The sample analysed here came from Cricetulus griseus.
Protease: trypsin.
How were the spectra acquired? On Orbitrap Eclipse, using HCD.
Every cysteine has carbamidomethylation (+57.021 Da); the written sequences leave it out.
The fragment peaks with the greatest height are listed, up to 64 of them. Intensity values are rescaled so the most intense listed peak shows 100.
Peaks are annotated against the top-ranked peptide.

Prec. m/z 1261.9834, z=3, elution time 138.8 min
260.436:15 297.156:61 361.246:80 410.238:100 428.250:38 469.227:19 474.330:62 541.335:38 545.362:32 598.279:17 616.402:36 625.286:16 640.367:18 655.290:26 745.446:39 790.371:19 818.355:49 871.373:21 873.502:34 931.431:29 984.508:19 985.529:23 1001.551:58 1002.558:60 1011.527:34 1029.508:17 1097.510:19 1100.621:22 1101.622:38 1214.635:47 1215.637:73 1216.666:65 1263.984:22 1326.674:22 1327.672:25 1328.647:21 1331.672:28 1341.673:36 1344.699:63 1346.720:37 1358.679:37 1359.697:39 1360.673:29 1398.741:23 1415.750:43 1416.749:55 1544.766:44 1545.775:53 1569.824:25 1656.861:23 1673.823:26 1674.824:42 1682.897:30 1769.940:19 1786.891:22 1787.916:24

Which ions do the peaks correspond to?
361.25  y_3+
474.33  y_4+
545.36  y_5+
616.40  y_6+
745.45  y_7+
873.50  y_8+
1001.55  y_9+
1100.62  y_10+
1215.64  y_11+
1344.70  y_12+
1415.75  y_13+
1544.77  y_14+
1673.82  y_15+
1786.89  y_16+
428.25  b_4+
541.34  b_5+
1358.68  b_12+
1326.67  y_12-H2O+
1327.67  y_12-NH3+
1769.94  y_32-H2O++
297.16  b_3-H2O+
410.24  b_4-H2O+
1341.67  b_12-NH3+
469.23  internal PIEE
640.37  internal PLLSTQ
655.29  internal PIEEEG
1002.56  y_9+ iso1
1416.75  y_13+ iso1
1545.78  y_14+ iso1
1674.82  y_15+ iso1

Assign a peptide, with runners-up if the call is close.
1. NISILPIEEEGYPLLSTQLEEAEDVQQEAALLTK: 99%

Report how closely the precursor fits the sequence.
The calculated value is m/z 1261.9857, and the resulting error is -1.8 ppm.

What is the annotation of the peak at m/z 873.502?
The annotation at m/z 873.502 is y_8+, which stands for the last 8 residues (QEAALLTK), charge 1+.